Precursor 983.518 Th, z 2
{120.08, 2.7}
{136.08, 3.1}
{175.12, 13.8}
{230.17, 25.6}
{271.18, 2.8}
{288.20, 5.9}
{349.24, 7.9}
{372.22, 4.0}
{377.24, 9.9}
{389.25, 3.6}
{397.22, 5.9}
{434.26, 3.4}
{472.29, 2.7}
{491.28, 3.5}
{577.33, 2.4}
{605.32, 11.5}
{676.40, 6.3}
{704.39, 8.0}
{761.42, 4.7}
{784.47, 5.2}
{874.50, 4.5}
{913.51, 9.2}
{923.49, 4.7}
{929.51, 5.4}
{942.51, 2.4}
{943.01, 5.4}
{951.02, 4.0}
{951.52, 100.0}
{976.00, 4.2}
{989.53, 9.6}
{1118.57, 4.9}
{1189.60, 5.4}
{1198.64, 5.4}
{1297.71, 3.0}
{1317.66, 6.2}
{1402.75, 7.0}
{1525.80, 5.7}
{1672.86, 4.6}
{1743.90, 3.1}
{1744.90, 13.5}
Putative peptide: [TMT6plex]-FGGNVGLDEAQIM[Oxidation]TLR
Reliability: very strong
Mods: a TMT 6/10/11-plex tag on the N-terminus and oxidation on M13
Elemental formula: C82[13C]4H141N22[15N]O27S
Calculated monoisotopic mass: 1965.0193 Da
Protein's organism: Synechococcus elongatus
Order not fixed by the main ion series: I12-M13
Assignments:
951.52 → p-CH4SO++
230.17 → whole tag
175.12 → y1
605.32 → b4
377.24 → b1
989.53 → b8
913.51 → y8-CH4SO
704.39 → b5
349.24 → a1
676.40 → a5
1317.66 → b11
288.20 → y2
1525.80 → y15-CH4SO
1189.60 → b10
1198.64 → y11-CH4SO
784.47 → y7-CH4SO
1118.57 → b9
761.42 → b6
874.50 → b7
372.22 → y3-NH3
389.25 → y3
491.28 → b3
434.26 → b2
1297.71 → y12-CH4SO
271.18 → y2-NH3
120.08 → imm. F
472.29 → y4-CH4SO
577.33 → a4

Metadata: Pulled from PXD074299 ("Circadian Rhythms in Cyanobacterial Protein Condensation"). The origin of the sample is Synechococcus elongatus PCC 7942 = FACHB-805. Recorded for this sample: strain: PCC 7942; time: dawn; extract: soluble supernatant fraction. Digested with trypsin. Note that the data were acquired on Orbitrap Fusion Lumos with HCD fragmentation.